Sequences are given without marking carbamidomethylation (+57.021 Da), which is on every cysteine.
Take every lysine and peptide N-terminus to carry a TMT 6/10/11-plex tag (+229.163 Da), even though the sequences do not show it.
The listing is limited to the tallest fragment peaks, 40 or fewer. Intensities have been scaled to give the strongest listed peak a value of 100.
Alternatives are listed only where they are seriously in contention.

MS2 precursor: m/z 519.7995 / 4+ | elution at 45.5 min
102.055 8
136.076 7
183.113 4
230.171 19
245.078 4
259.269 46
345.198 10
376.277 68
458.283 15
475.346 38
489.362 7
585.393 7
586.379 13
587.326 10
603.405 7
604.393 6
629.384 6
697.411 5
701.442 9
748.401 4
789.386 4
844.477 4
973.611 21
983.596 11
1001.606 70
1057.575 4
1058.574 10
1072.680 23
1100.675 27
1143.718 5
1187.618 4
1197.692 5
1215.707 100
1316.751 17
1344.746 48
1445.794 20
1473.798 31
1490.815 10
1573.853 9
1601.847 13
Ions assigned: 102.055 immonium E; 230.171 cleaved tag; 245.078 DE internal; 345.198 b1; 376.277 y1; 458.283 b2; 475.346 y2; 585.393 y3-H2O; 586.379 y3-NH3; 587.326 b3; 603.405 y3; 629.384 GKVD internal; 973.611 a5; 983.596 b5-H2O; 1001.606 b5; 1057.575 y7-H2O; 1072.680 a6; 1100.675 b6; 1197.692 b7-H2O; 1215.707 b7; 1316.751 a8; 1344.746 b8; 1445.794 a9; 1473.798 b9; 1573.853 a10; 1601.847 b10
Match: DLEGKVDEEQVK
How sure: 99%
Modifications: only the fixed ones
Monoisotopic mass: 2075.1719 Da
Precursor error: -1.4 ppm
Share of listed intensity explained: 83%
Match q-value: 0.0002
Protein match: Chaperone protein DnaK (dnaK, P17820)
Organism: Bacillus subtilis
Order not shown by the fragments: G4-K5

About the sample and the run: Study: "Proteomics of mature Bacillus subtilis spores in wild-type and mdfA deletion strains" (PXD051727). Taxonomy: Bacillus subtilis PY79. The sample: strain: PY79; material: mature spores; extract: high pH reversed-phase peptide fraction; fraction: 1. The proteins had been digested by trypsin. For these measurements the instrument was Orbitrap Fusion.